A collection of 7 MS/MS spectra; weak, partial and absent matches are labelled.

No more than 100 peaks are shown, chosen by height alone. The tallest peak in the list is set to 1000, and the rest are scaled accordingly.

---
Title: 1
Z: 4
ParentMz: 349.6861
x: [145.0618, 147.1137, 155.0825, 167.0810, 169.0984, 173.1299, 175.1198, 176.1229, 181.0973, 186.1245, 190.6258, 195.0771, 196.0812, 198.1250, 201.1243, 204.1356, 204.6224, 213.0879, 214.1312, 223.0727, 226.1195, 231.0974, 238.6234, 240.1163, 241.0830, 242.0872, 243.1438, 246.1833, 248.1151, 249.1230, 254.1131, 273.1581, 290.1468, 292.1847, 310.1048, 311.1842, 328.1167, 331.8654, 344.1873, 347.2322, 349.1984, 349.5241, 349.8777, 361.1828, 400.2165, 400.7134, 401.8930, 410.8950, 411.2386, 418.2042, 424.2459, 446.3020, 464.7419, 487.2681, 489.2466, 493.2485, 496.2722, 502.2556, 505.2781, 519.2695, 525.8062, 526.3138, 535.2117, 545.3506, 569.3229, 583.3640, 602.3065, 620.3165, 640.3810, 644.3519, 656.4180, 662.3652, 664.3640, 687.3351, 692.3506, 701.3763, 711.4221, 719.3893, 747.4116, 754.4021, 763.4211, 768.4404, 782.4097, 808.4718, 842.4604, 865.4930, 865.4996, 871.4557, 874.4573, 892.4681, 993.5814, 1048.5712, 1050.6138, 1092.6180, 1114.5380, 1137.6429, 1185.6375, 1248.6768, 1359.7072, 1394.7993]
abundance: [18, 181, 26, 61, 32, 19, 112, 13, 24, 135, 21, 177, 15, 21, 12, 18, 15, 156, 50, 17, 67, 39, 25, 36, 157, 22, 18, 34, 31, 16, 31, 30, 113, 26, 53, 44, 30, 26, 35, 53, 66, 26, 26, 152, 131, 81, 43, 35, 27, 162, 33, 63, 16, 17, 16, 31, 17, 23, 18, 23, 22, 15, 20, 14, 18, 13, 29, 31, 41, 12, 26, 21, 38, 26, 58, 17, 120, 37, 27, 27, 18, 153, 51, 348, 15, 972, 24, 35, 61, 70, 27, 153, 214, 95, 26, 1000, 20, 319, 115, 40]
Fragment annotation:
147.1137 → y1
246.1833 → y2
347.2322 → y3
446.3020 → y4
583.3640 → y5
292.1847 → y5^2
711.4221 → y7
808.4718 → y8
993.5814 → y9
331.8654 → y9^3
1050.6138 → y10
525.8062 → y10^2
1137.6429 → y11
569.3229 → y11^2
1248.6768 → y12-H2O
241.0830 → b2-H2O
328.1167 → b3-H2O
231.0974 → a2
226.1195 → int. PGA
411.2386 → int. K[Carbamidomethyl]PGA
242.0872 → b2-H2O M+1
Likeliest peptide: EESGK[Carbamidomethyl]PGAHVTVK [less likely]; EESGKPGAH[Carbamidomethyl]VTVK [less likely]
The fragments leave the site open.

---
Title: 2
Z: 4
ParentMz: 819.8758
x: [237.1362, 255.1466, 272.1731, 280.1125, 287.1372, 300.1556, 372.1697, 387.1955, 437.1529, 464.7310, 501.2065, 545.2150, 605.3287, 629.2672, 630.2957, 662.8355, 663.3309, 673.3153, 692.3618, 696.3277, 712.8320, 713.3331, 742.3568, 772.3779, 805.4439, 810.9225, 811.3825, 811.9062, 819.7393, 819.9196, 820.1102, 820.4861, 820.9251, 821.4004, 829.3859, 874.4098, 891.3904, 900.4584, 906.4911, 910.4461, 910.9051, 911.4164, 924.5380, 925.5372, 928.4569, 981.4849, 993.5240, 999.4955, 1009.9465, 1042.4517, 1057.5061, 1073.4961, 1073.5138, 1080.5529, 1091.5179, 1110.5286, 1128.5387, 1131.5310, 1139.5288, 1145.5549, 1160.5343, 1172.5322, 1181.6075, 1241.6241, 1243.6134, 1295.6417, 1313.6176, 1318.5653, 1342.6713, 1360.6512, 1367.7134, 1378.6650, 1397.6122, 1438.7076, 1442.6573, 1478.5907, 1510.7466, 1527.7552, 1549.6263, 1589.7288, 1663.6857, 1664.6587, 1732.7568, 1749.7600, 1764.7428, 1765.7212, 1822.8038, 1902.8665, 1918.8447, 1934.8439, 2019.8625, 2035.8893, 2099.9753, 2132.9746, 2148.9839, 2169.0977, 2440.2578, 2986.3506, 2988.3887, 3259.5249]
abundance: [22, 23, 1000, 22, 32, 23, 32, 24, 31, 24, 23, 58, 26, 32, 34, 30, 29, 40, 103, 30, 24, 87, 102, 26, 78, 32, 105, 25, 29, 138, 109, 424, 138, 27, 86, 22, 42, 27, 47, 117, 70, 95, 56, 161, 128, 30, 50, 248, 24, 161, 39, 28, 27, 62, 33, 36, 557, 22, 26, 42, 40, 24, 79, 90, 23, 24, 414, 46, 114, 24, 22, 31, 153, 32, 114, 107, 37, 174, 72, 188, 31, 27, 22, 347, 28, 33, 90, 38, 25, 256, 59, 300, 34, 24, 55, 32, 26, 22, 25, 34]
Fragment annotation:
272.1731 → y2
1313.6176 → y11
1442.6573 → y12
1589.7288 → y13
1749.7600 → y14
910.9051 → y15^2
1934.8439 → y16
2035.8893 → y17
2148.9839 → y18
372.1697 → b3
629.2672 → b5
742.3568 → b6
829.3859 → b7
928.4569 → b8
464.7310 → b8^2
999.4955 → b9
1128.5387 → b10
1241.6241 → b11
1342.6713 → b12
1527.7552 → b14
255.1466 → y2-NH3
1378.6650 → y12-CH4SO
712.8320 → y12-H2O^2
811.3825 → b7-H2O
910.4461 → b8-H2O
981.4849 → b9-H2O
1110.5286 → b10-H2O
662.8355 → b12-H2O^2
1438.7076 → b13-H2O
900.4584 → a8
287.1372 → int. TNA
300.1556 → int. VAE
437.1529 → int. C[Carbamidomethyl]FE
Likeliest peptide: AYHEQLSVAEITNAC[Carbamidomethyl]FEPANQM[Oxidation]VKC[Carbamidomethyl]D[Dehydrated]PR [more likely than not]

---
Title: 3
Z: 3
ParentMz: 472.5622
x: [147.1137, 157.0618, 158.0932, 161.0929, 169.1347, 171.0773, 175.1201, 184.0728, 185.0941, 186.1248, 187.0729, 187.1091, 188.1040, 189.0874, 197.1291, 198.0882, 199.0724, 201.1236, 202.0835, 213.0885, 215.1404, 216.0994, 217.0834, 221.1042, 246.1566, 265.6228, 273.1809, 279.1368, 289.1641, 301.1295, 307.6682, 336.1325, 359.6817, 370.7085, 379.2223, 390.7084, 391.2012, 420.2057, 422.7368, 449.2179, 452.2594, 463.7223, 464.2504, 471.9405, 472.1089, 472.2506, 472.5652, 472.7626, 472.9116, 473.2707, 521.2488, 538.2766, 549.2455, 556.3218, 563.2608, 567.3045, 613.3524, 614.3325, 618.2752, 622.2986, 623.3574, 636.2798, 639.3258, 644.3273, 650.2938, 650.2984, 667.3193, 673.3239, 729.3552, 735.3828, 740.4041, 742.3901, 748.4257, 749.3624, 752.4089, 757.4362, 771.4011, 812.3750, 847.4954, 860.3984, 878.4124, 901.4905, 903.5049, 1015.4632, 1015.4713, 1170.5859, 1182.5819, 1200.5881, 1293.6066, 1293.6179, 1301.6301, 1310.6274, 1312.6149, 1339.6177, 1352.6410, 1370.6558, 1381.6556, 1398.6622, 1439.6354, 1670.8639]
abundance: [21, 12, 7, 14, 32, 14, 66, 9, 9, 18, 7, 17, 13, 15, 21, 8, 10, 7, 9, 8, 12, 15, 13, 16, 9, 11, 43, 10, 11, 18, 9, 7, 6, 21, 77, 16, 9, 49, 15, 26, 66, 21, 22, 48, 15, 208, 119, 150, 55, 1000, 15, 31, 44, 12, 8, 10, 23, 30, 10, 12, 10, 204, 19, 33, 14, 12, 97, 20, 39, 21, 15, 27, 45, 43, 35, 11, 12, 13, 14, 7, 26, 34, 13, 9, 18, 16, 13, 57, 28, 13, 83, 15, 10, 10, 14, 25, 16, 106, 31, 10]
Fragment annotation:
175.1201 → y1
289.1641 → y2
420.2057 → y3
549.2455 → y4
636.2798 → y5
749.3624 → y6
878.4124 → y7
1015.4632 → y8
1200.5881 → y9
1301.6301 → y10
216.0994 → b2
538.2766 → b4
667.3193 → b5
390.7084 → b6^2
158.0932 → y1-NH3
618.2752 → y5-H2O
860.3984 → y7-H2O
1182.5819 → y9-H2O
198.0882 → b2-H2O
199.0724 → b2-NH3
521.2488 → b4-NH3
650.2938 → b5-NH3
188.1040 → a2
639.3258 → a5
472.5652 → prec^3
Likeliest peptide: NTK[Carbamidomethyl]HEISEMNR [more likely than not]

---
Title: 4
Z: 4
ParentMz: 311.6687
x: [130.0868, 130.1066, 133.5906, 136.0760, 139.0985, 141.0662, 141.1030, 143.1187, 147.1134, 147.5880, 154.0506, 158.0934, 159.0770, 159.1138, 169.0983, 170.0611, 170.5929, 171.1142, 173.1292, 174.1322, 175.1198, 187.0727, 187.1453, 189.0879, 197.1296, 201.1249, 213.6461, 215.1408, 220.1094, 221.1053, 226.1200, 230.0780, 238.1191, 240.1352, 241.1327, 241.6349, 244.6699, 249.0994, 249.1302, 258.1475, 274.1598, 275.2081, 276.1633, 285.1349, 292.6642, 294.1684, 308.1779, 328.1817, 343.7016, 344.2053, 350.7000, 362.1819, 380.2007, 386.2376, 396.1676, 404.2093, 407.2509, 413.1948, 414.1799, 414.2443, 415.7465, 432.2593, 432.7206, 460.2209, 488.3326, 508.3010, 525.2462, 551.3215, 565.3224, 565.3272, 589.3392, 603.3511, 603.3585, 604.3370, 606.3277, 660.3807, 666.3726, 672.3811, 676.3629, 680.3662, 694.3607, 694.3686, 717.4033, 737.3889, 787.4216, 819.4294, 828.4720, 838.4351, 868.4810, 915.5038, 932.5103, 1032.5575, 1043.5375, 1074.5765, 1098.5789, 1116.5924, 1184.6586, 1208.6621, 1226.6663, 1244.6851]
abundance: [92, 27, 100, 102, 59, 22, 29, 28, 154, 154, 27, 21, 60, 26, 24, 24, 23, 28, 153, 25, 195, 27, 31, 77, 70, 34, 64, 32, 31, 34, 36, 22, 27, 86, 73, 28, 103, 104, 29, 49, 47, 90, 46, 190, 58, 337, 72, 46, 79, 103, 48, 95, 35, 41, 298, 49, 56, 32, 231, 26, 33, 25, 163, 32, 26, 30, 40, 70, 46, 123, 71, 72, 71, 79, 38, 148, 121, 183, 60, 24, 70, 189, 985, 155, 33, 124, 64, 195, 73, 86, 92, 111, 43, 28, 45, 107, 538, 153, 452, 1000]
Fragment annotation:
175.1198 → y1
488.3326 → y3
244.6699 → y3^2
603.3585 → y4
660.3807 → y5
717.4033 → y6
415.7465 → y7^2
285.1349 → b2
414.1799 → b3
158.0934 → y1-NH3
396.1676 → b3-H2O
230.0780 → int. GGD
Likeliest peptide: HFELGGDK[Carbamidomethyl]KR [about even]; HFELGGDKK[Carbamidomethyl]R [less likely]
The fragments leave the site open.

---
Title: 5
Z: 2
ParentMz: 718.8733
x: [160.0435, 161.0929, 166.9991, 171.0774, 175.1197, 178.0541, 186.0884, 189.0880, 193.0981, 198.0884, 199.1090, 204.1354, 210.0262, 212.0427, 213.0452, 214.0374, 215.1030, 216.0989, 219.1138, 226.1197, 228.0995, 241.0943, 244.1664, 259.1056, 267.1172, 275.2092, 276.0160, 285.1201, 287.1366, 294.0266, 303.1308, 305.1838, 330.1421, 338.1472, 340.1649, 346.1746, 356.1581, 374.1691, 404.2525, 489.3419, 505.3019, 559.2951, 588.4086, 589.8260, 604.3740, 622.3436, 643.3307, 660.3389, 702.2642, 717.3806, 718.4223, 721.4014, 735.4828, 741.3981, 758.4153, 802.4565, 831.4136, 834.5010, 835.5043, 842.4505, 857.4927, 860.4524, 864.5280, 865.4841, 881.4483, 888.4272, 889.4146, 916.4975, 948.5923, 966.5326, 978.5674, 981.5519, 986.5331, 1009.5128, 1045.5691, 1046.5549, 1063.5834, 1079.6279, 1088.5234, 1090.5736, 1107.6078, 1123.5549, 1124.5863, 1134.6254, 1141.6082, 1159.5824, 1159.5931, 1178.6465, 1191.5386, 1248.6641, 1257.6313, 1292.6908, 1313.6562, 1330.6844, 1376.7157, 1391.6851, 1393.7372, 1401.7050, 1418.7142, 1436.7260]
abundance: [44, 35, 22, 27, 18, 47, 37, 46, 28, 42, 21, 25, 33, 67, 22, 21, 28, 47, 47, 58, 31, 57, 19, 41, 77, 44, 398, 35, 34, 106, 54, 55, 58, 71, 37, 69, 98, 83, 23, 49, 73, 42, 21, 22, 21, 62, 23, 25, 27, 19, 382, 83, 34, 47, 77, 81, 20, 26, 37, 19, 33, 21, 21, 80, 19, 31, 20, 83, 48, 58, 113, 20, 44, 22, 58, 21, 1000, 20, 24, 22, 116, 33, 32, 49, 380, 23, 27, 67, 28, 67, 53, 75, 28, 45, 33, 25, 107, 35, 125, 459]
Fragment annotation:
275.2092 → y2
489.3419 → y4
588.4086 → y5
735.4828 → y6
864.5280 → y7
978.5674 → y8
1107.6078 → y9
1178.6465 → y10
589.8260 → y10^2
1292.6908 → y11
259.1056 → b2
330.1421 → b3
702.2642 → b6
1090.5736 → y9-NH3
241.0943 → b2-H2O
Likeliest peptide: [Carbamyl]-TNAENEFVTIKK [about even]

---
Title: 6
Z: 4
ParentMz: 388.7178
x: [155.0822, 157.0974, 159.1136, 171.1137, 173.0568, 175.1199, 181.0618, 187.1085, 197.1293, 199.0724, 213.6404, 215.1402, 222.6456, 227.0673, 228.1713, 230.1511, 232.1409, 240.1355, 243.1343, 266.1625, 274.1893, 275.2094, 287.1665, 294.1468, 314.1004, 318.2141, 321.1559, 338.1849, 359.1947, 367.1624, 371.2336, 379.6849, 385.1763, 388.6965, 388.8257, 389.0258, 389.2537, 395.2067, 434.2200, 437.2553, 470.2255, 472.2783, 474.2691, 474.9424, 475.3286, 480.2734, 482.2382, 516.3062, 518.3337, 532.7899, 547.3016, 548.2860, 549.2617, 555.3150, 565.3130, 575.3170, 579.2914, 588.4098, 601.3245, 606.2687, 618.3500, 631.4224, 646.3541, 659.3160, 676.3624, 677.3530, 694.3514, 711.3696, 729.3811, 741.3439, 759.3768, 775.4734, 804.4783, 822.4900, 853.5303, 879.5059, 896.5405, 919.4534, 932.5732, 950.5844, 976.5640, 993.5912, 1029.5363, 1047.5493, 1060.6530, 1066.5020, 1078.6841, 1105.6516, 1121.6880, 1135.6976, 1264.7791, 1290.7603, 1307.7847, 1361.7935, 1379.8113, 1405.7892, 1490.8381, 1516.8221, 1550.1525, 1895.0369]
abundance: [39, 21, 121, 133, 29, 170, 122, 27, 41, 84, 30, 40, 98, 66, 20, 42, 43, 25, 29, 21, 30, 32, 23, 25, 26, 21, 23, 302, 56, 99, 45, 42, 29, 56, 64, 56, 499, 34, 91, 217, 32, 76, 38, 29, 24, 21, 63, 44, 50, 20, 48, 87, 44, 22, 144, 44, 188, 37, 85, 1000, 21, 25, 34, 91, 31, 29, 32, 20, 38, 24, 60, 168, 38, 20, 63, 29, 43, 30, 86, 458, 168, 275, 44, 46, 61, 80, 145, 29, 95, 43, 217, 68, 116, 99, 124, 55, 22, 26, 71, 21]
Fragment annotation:
275.2094 → y2
475.3286 → y4
159.1136 → y4^3
588.4098 → y5
853.5303 → y8
950.5844 → y9
1121.6880 → y10
1307.7847 → y12
474.9424 → y13^3
932.5732 → y9-H2O
1290.7603 → y12-NH3
1405.7892 → y13-NH3
227.0673 → b2-H2O
314.1004 → b3-H2O
Likeliest peptide: EDSVK[Carbamyl]PGAHLTVKK [less likely]; EDSVKPGAHLTVK[Carbamyl]K [less likely]
The fragments leave the site open.

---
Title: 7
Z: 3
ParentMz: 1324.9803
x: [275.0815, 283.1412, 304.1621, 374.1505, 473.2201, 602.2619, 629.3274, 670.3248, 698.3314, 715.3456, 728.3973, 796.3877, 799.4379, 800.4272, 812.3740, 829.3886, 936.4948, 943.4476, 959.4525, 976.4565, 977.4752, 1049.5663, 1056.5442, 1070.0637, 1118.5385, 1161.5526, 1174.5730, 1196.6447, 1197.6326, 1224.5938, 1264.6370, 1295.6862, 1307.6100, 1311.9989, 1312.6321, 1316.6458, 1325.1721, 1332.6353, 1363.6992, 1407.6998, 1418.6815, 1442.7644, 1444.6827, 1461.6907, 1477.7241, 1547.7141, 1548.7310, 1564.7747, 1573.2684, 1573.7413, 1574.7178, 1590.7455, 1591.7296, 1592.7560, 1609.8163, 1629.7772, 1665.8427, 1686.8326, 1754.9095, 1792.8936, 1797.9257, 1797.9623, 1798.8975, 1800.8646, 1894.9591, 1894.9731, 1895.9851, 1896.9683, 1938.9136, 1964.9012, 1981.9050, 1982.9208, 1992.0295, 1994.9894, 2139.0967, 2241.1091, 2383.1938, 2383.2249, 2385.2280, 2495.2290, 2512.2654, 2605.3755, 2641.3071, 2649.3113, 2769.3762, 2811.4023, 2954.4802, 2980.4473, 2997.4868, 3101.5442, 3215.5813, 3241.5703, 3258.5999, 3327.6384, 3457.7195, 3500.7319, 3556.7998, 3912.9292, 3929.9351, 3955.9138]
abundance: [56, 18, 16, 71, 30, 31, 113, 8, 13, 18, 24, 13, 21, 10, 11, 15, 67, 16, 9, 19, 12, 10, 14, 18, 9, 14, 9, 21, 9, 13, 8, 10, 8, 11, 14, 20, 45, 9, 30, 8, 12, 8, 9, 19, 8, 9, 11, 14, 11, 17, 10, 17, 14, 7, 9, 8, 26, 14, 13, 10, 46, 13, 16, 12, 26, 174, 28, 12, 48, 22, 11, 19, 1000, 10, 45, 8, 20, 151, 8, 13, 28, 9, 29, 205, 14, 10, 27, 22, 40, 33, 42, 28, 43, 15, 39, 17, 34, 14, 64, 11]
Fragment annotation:
304.1621 → y2
629.3274 → y5
728.3973 → y6
799.4379 → y7
936.4948 → y8
1049.5663 → y9
1196.6447 → y10
1797.9257 → y15
1894.9731 → y16
1992.0295 → y17
2139.0967 → y18
1070.0637 → y18^2
2383.2249 → y20
2512.2654 → y21
2641.3071 → y22
2997.4868 → y25
3258.5999 → y27
3500.7319 → y29
275.0815 → b2
374.1505 → b3
473.2201 → b4
602.2619 → b5
715.3456 → b6
829.3886 → b7
976.4565 → b8
1332.6353 → b11
1461.6907 → b12
1981.9050 → b16
2495.2290 → y21-NH3
1312.6321 → y22-NH3^2
2980.4473 → y25-NH3
3241.5703 → y27-NH3
1964.9012 → b16-NH3
1895.9851 → y16 M+1
1982.9208 → b16 M+1
Likeliest peptide: NC[Carbamidomethyl]VVELNFGQK[Carbamyl]EEPFFPPPEEFVFIHAVPVEER [highly likely]
Bond coverage: 21 of 32; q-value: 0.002; Protein: Heterogeneous nuclear ribonucleoprotein U-like protein 2 (HNRNPUL2, Q1KMD3)

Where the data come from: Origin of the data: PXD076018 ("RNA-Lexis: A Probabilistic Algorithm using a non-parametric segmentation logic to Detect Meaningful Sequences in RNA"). Derived from Homo sapiens. Enzymatic digestion was performed using trypsin. MS instrument: Orbitrap Exploris 480. Multiply charged fragments may be listed at their singly charged m/z, since the data were charge-deconvoluted.